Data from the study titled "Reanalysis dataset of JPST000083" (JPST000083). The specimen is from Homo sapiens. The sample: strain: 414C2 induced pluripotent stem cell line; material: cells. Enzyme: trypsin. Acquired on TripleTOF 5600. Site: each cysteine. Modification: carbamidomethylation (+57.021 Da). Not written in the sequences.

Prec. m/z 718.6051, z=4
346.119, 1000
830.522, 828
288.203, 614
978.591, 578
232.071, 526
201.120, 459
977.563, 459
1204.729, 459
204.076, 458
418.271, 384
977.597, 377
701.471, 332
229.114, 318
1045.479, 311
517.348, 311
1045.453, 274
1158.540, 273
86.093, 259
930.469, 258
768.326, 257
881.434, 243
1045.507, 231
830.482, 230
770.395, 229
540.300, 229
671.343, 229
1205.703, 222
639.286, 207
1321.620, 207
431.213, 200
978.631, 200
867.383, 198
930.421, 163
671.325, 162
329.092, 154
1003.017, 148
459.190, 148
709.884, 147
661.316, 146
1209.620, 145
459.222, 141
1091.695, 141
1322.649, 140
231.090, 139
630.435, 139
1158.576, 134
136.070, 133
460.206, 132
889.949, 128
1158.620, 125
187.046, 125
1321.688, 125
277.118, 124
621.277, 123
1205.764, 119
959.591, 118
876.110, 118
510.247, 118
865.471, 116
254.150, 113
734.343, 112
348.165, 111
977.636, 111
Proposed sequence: VEESGEHVILGTGELYLDCVMHDLR
Estimated probability: 0.90
Modified residues: only the fixed ones
Formula: C123H195N33O42S2
Monoisotopic mass: 2870.3579 Da
Matched intensity: 22%
Order not fixed by the main ion series: V1-E2, E3-H7, I9-L15, M21-D23, L24-R25
Identified fragments:
288.203 → y2
201.120 → a2
229.114 → b2
1045.453 → y8
1158.540 → y9
768.326 → b7
770.395 → y6
1321.620 → y10
867.383 → b8
930.421 → y7
671.325 → y5
1003.017 → y17++
661.316 → y10++